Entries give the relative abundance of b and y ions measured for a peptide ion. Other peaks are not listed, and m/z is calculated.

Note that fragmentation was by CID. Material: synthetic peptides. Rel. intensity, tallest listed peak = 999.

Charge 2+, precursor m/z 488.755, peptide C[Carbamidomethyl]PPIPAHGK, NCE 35
147.113	19	y1
204.134	66	y2
255.145	14	y5²⁺
258.091	163	b2
341.193	63	y3
355.143	73	b3
360.214	585	y7²⁺
387.192	61	b7²⁺
408.740	361	y8²⁺
412.230	117	y4
415.703	84	b8²⁺
468.228	526	b4
509.283	902	y5
565.280	45	b5
622.367	69	y6
636.317	37	b6
719.420	999	y7
773.376	81	b7
816.473	22	y8
830.398	37	b8

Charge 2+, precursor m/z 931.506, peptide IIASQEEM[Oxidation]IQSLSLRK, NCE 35
298.213	19	b3
303.214	43	y2
385.245	20	b4
416.298	87	y3
503.330	360	y4
513.303	55	b5
546.316	18	y9²⁺
616.414	123	y5
642.346	79	b6
675.358	52	y11²⁺
703.446	551	y6
739.388	34	y12²⁺
771.388	87	b7
782.904	425	y13²⁺
818.422	999	y14²⁺
831.505	455	y7
858.453	130	b15²⁺
874.964	119	y15²⁺
918.424	66	b8
944.589	164	y8
1031.508	118	b9
1091.624	167	y9
1159.566	116	b10
1220.667	249	y10
1246.598	120	b11
1349.709	209	y11
1359.682	59	b12
1446.714	19	b13
1477.768	62	y12
1559.799	1	b14
1564.800	57	y13
1635.837	99	y14
1715.900	24	b15
1748.921	2	y15

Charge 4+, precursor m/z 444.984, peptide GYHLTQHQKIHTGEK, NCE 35
147.113	48	y1
167.092	2	y3²⁺
191.099	1	y5³⁺
217.616	17	y4²⁺
221.092	48	b2
236.121	4	b4²⁺
271.492	2	y7³⁺
276.155	7	y2
286.145	23	y5²⁺
314.179	8	y8³⁺
322.491	7	b8³⁺
333.177	54	y3
342.687	46	y6²⁺
350.674	8	b6²⁺
358.151	145	b3
359.865	97	y9³⁺
402.551	36	y10³⁺
402.884	36	b10³⁺
406.735	60	y7²⁺
419.204	88	b7²⁺
434.225	218	y4
436.234	999	y11³⁺
448.570	5	b11³⁺
471.235	180	b4
473.928	402	y12³⁺
482.253	32	b12³⁺
483.233	57	b8²⁺
501.260	33	b13³⁺
519.615	996	y13³⁺
539.294	186	y9²⁺
547.281	21	b9²⁺
571.283	48	y5
572.283	46	b5
603.323	26	y10²⁺
603.823	26	b10²⁺
653.847	60	y11²⁺
672.352	37	b11²⁺
684.367	27	y6
700.341	34	b6
710.389	35	y12²⁺
722.876	3	b12²⁺
751.387	3	b13²⁺
778.918	1	y13²⁺
812.462	18	y7
837.400	10	b7
940.521	3	y8
965.459	1	b8
1206.638	1	b10

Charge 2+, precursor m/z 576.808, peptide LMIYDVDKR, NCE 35
175.119	84	y1
245.132	369	b2
259.158	3	y4²⁺
303.214	999	y2
316.672	11	y5²⁺
358.216	122	b3
398.203	78	y6²⁺
418.241	54	y3
454.745	899	y7²⁺
489.752	8	b8²⁺
517.309	170	y4
520.266	292	y8²⁺
521.279	63	b4
632.336	378	y5
636.306	78	b5
735.375	88	b6
795.400	874	y6
850.401	546	b7
908.484	604	y7
978.496	12	b8
1039.524	28	y8

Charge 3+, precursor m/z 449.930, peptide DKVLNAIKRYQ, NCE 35
147.076	9	y1
172.102	1	b3²⁺
233.624	1	y3²⁺
244.129	62	b2
285.666	5	b5²⁺
297.672	24	y4²⁺
310.140	14	y2
321.184	9	b6²⁺
343.198	51	b3
354.214	42	y5²⁺
389.732	36	y6²⁺
441.774	26	b8²⁺
446.754	1	y7²⁺
456.282	7	b4
466.241	53	y3
503.296	378	y8²⁺
519.825	9	b9²⁺
552.830	999	y9²⁺
570.325	11	b5
594.336	186	y4
601.356	54	b10²⁺
616.877	26	y10²⁺
641.362	50	b6
707.420	32	y5
754.446	7	b7
778.457	13	y6
882.541	1	b8
892.500	10	y7
1005.584	1	y8

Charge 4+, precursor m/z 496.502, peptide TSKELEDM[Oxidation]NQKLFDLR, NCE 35
144.605	1	y2²⁺
159.095	2	b3²⁺
175.119	22	y1
189.087	51	b2
202.119	4	y3²⁺
223.616	3	b4²⁺
264.497	12	y6³⁺
275.653	22	y4²⁺
280.158	27	b5²⁺
288.203	999	y2
307.184	4	y7³⁺
317.182	20	b3
332.195	39	y5²⁺
344.679	138	b6²⁺
345.198	138	y8³⁺
396.242	47	y6²⁺
402.193	75	b7²⁺
403.230	189	y3
432.552	5	y10³⁺
446.225	35	b4
460.272	37	y7²⁺
478.570	125	b12³⁺
513.261	38	y12³⁺
527.592	48	b13³⁺
532.732	40	b9²⁺
550.298	280	y4
556.275	8	y13³⁺
559.309	88	b5
596.761	41	b10²⁺
603.629	5	b15³⁺
648.324	518	y10²⁺
660.809	186	b11²⁺
663.382	104	y5
688.351	114	b6
712.846	196	y11²⁺
717.351	508	b12²⁺
769.388	21	y12²⁺
790.885	12	b13²⁺
791.477	33	y6
803.378	72	b7
833.909	54	y13²⁺
848.398	8	b14²⁺
919.536	2	y7
941.472	1	y15²⁺
950.414	11	b8
1033.579	1	y8
1064.456	5	b9
1180.614	1	y9
1192.515	11	b10
1424.684	1	y11

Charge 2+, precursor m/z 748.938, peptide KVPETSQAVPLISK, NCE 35
228.171	9	b2
234.145	26	y2
325.223	5	b3
347.229	29	y3
364.239	5	y7²⁺
421.224	6	b8²⁺
428.269	7	y8²⁺
454.266	17	b4
460.313	8	y4
519.285	10	b10²⁺
522.308	7	y10²⁺
555.314	21	b5
557.366	293	y5
575.827	14	b11²⁺
586.830	7	y11²⁺
632.369	23	b12²⁺
635.356	999	y12²⁺
642.346	13	b6
656.434	55	y6
675.885	13	b13²⁺
684.890	131	y13²⁺
727.471	124	y7
770.404	12	b7
841.441	20	b8
855.530	29	y8
940.510	211	b9
942.562	66	y9
1037.563	24	b10
1043.609	105	y10
1150.647	32	b11
1172.652	20	y11
1263.731	64	b12
1269.705	317	y12
1350.763	21	b13
1368.773	24	y13